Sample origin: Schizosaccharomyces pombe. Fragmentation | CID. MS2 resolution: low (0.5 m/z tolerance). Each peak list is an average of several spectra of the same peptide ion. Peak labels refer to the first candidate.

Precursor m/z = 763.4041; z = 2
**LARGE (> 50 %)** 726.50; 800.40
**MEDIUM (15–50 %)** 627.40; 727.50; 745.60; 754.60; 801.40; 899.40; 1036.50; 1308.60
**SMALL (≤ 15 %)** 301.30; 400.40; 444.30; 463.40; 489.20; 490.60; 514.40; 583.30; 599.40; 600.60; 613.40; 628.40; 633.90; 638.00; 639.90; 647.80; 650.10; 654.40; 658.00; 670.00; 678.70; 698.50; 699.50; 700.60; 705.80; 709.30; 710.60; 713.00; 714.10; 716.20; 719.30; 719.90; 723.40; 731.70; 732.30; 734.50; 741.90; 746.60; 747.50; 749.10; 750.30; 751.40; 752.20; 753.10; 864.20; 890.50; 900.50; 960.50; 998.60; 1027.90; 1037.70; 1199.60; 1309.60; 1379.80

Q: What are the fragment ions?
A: 599.40: a5+; 627.40: b5+; 628.40: b5+ iso1; 709.30: b6-NH3+; 726.50: b6+; 727.50: b6+ iso1; 754.60: prec-H2O++; 800.40: y7+; 801.40: y7+ iso1; 899.40: y8+; 900.50: y8+ iso1; 1036.50: y9+; 1037.70: y9+ iso1; 1199.60: y10+; 1308.60: b11+; 1309.60: b11+ iso1; 1379.80: b12+

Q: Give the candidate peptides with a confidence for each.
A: VLNYHVPIQEDAK
How sure: 0.99

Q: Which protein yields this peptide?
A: Uncharacterized NOC2 family protein C1142.04 (SPAC1142.04, Q9P7G0), residues 243 to 255.

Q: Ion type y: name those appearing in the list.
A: y7, y8, y9 and y10.

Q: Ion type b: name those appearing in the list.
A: b5, b6, b11 and b12.